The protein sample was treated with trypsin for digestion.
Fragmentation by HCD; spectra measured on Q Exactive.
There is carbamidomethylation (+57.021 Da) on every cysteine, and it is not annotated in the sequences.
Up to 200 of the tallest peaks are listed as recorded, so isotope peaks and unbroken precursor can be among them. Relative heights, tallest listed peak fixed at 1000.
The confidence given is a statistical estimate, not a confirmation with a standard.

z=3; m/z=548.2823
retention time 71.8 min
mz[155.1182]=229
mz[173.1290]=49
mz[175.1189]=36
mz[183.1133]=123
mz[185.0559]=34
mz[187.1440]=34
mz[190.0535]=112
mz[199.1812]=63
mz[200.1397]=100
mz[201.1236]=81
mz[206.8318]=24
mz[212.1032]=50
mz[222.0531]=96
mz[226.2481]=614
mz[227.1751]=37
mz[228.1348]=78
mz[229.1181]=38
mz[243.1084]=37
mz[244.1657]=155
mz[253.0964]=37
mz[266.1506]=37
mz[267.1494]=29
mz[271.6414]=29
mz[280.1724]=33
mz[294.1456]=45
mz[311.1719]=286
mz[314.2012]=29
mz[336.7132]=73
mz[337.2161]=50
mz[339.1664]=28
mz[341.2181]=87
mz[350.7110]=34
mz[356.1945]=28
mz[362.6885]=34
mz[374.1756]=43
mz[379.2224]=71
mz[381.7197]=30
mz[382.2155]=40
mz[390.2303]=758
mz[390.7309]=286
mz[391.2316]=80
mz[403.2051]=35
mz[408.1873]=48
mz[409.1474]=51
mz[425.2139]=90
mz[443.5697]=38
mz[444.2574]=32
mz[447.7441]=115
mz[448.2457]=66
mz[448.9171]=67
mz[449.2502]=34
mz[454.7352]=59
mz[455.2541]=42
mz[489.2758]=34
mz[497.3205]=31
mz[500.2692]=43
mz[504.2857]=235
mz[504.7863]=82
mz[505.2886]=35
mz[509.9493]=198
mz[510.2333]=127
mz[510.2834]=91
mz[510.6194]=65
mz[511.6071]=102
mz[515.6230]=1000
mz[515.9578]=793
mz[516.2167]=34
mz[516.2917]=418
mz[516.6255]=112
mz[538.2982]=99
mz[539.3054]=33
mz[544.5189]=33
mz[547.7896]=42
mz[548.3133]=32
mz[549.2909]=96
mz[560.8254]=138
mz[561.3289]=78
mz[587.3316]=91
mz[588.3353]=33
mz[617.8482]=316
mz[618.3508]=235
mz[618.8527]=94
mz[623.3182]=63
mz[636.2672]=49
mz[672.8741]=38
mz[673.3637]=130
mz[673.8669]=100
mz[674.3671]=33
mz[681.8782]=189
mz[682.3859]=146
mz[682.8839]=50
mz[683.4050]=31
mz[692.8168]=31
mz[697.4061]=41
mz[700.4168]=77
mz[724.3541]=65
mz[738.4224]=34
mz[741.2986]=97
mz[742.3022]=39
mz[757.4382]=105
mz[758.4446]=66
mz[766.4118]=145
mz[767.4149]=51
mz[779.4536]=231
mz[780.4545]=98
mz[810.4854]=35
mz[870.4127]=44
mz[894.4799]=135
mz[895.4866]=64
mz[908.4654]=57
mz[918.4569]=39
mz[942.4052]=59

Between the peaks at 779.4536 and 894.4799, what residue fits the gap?
Subtraction gives 115.0263, which matches the residue mass of aspartate (D) (115.0269).

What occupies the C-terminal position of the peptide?
K, that is, lysine.

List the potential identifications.
S[Phospho]LQNLIDPNARPPK (0.99)

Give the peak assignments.
183.1133 [b2-H3PO4] | 199.1812 [internal LI-CO] | 200.1397 [internal NL-CO] | 201.1236 [internal ID-CO] | 212.1032 [internal PN] | 227.1751 [internal LI] | 228.1348 [internal NL] | 229.1181 [internal ID] | 243.1084 [internal QN] | 244.1657 [y2] | 253.0964 [a2] | 311.1719 [b3-H3PO4] | 341.2181 [y3] | 356.1945 [internal LQN] | 381.7197 [y7-NH3^2+] | 390.2303 [y7^2+] | 390.7309 [y7^2+ iso1] | 391.2316 [y7^2+ iso2] | 409.1474 [b3] | 425.2139 [b4-H3PO4] | 447.7441 [y8^2+] | 448.2457 [y8^2+ iso1] | 497.3205 [y4] | 504.2857 [y9^2+] | 504.7863 [y9^2+ iso1] | 505.2886 [y9^2+ iso2] | 515.6230 [p-H3PO4^3+] | 515.9578 [p-H3PO4^3+ iso1] | 516.2917 [p-H3PO4^3+ iso2] | 516.6255 [p-H3PO4^3+ iso3] | 538.2982 [b5-H3PO4] | 539.3054 [b5-H3PO4 iso1] | 560.8254 [y10^2+] | 561.3289 [y10^2+ iso1] | 617.8482 [y11^2+] | 618.3508 [y11^2+ iso1] | 618.8527 [y11^2+ iso2] | 672.8741 [y12-H2O^2+] | 673.3637 [y12-NH3^2+] | 673.8669 [y12-NH3^2+ iso1] | 674.3671 [y12-NH3^2+ iso2] | 681.8782 [y12^2+] | 682.3859 [y12^2+ iso1] | 682.8839 [y12^2+ iso2] | 738.4224 [y13^2+] | 766.4118 [b7-H3PO4] | 767.4149 [b7-H3PO4 iso1] | 779.4536 [y7] | 780.4545 [y7 iso1] | 894.4799 [y8] | 895.4866 [y8 iso1]

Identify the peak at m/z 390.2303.
mz=390.2303; ion=y7^2+; description=the last 7 residues (PNARPPK), charge 2+

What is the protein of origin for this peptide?
Protein KINESIN LIGHT CHAIN-RELATED 1 (KLCR1, O81629), residues 581 to 594.

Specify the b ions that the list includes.
b3.